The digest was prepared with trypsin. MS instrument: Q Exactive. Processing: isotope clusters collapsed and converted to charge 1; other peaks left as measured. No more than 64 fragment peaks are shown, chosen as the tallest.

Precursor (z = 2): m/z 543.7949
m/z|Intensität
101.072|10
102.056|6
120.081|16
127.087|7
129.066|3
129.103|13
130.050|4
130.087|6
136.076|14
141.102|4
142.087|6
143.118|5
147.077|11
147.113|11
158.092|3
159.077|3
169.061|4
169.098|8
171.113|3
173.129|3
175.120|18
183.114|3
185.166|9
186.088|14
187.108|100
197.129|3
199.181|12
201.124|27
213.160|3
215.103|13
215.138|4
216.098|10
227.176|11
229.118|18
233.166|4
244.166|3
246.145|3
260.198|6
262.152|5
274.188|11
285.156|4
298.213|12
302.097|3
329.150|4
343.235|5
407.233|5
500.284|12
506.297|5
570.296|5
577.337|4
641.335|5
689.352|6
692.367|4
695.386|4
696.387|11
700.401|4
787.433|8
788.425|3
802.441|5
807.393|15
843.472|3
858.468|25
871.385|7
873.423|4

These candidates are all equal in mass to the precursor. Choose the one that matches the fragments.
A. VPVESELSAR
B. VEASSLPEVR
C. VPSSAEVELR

Answer: B, VEASSLPEVR. Matches among the b and y ions: 2 for A, 7 for B and 2 for C.

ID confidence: 0.99
Marked peaks: E immonium at 102.056, y1-NH3 at 158.092, y1 at 175.120, a2 at 201.124, b2 at 229.118, y2 at 274.188, y4 at 500.284, y6 at 700.401, y7 at 787.433, y8 at 858.468